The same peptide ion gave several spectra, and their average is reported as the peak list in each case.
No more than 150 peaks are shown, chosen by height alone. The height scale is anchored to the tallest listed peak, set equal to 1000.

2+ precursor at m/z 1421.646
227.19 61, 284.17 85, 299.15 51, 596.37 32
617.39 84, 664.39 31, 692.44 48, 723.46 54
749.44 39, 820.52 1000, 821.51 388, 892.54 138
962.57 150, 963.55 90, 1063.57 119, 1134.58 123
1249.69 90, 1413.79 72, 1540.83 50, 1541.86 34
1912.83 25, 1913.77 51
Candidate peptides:
  GFIGQYTYNEEQYDATAAPEGAVYGK (very likely)
Modified residues: none | Molecular formula: C128H180N30O44 | Monoisotopic mass: 2841.2770 Da | Explained intensity: 79% | Residues the ladder does not order: G1-Y8, N9-E11, Q12-Y13, E20-K26
Fragment matches: 723.46 y(7), 749.44 b(7)-H2O, 820.52 y(8), 821.51 y(8) isotope, 962.57 y(10), 963.55 y(10) isotope, 1063.57 y(11), 1134.58 y(12), 1249.69 y(13), 1413.79 b(12)-NH3, 1540.83 y(15), 1541.86 y(15) isotope, 1912.83 y(18)

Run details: This one is from Zea mays. Fragmentation method: HCD. Fragment m/z values are accurate only to about 0.5.